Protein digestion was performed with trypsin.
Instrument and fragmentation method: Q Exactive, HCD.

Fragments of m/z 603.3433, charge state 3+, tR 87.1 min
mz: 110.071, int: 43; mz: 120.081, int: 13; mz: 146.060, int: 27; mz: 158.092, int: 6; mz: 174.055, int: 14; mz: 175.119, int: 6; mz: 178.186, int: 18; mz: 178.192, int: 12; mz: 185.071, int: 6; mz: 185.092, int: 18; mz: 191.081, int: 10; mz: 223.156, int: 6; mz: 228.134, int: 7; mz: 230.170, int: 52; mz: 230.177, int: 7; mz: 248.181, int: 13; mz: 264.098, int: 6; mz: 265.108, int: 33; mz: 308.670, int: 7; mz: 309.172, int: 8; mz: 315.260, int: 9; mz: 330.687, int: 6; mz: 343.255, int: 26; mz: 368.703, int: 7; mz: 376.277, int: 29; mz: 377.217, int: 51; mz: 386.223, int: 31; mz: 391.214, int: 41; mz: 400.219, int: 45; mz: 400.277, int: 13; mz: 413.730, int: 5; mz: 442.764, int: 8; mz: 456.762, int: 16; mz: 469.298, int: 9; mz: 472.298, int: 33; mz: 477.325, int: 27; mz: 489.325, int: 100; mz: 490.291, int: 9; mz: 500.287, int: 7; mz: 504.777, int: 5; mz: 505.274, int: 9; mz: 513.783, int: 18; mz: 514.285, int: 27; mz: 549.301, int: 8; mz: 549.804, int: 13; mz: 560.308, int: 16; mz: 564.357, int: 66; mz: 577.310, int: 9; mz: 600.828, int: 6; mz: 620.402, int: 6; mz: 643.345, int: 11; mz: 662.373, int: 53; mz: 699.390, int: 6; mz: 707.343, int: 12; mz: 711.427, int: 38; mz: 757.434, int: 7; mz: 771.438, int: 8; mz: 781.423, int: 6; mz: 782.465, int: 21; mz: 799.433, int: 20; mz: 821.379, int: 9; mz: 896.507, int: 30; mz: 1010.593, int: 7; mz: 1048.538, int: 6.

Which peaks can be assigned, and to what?
H immonium: 110.071
F immonium: 120.081
internal-LN: 228.134
tag ion: 230.170
a1+: 315.260
b1+: 343.255
y1+: 376.277
b4-H2O++: 391.214
b4++: 400.219
b5++: 456.762
b2+: 472.298
y2+: 477.325
b6-H2O++: 504.777
b6-NH3++: 505.274
b6++: 513.783
b7++: 549.301
y3+: 564.357
b3+: 662.373
y4+: 711.427
a4+: 771.438
b4-H2O+: 781.423
y5+: 782.465
b4+: 799.433
y6+: 896.507

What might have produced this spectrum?
[+229.1629]-IEW[+3.9949]HLNAFSTK[+229.1629] - 90%

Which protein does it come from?
Collagen alpha-1(XIV) chain (COL14A1, Q05707), residues 208 to 218.

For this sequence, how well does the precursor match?
Calculation gives m/z 603.3417, hence an error of +2.6 ppm.

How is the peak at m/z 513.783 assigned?
The signal at m/z 513.783 is annotated b6++: the first 6 residues (IEWHLN), charge 2+.

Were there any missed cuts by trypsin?
Zero missed sites.